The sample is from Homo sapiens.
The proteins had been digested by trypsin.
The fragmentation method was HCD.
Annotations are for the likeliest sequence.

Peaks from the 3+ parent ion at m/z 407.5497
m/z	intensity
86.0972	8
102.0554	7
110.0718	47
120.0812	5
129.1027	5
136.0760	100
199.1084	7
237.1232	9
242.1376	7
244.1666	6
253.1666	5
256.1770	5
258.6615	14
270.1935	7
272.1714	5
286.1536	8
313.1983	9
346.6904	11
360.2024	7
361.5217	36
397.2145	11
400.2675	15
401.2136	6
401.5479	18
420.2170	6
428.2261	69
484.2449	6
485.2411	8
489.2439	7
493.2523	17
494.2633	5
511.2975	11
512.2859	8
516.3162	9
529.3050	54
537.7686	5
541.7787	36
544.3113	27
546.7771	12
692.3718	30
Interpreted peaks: y2 (244.1666), y3 (400.2675), y4 (529.3050), y5 (692.3718), y5++ (346.6904), y6++ (397.2145), b2 (256.1770), b3 (313.1983), b4 (428.2261), b8++ (489.2439), b9++ (537.7686), y1-H2O (129.1027), y4-H2O (511.2975), y4-NH3 (512.2859), precursor-H2O+++ (401.5479), internal ER (286.1536), E immonium (102.0554), Y immonium (136.0760)
Likeliest peptide: RVGDTYERPK, confident, 99%
Modified residues: none; Formula: C52H85N17O17; Cleavages seen: 8 of 9; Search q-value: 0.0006; Order not shown by the fragments: R1-V2